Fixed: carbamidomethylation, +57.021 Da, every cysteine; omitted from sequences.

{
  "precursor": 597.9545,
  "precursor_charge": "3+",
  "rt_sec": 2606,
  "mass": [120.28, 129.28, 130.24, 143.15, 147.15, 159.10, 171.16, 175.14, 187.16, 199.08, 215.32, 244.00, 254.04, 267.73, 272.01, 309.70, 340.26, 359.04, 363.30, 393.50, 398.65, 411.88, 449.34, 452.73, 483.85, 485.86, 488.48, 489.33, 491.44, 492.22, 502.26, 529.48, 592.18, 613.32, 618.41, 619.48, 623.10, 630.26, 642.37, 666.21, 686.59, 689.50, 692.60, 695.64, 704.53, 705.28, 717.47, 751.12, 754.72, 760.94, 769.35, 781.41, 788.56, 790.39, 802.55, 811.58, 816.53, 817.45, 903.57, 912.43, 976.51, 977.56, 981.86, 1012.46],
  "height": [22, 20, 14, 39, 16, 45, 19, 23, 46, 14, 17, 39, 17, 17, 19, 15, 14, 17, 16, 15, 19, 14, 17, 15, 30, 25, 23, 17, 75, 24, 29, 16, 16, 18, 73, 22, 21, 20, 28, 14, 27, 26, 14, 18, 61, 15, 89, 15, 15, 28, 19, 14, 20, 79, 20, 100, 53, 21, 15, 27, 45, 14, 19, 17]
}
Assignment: FRNAEVVWCQEEPK - 0.99
Formula: C79H118N22O24S
Theoretical neutral mass: 1790.8410 Da
Precursor error: +0.4 ppm
Bonds covered: 8 of 13
Order not fixed by the main ion series: F1-E5, E12-P13
Explained peaks:
147.15  y1
159.10  imm(W)
187.16  y3^2+
309.70  b5^2+
502.26  y4
592.18  p-H2O^3+
613.32  y5-NH3
618.41  b5
619.48  b5 isotope
630.26  y5
689.50  a6
717.47  b6
790.39  y6
816.53  b7
817.45  b7 isotope
976.51  y7
977.56  y7 isotope

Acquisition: The sample analysed here came from Methylorubrum extorquens PA1. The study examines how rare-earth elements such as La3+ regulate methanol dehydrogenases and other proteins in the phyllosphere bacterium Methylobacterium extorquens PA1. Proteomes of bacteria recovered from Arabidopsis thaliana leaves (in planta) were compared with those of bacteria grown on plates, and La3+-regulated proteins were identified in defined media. Recorded for this sample: strain: PA1; material: bacterial cells. Enzymatic digestion was performed using trypsin. The peptide ions were fragmented by HCD; the mass spectrometer was Orbitrap Fusion. The fragment scans are low resolution (about ±0.5 m/z).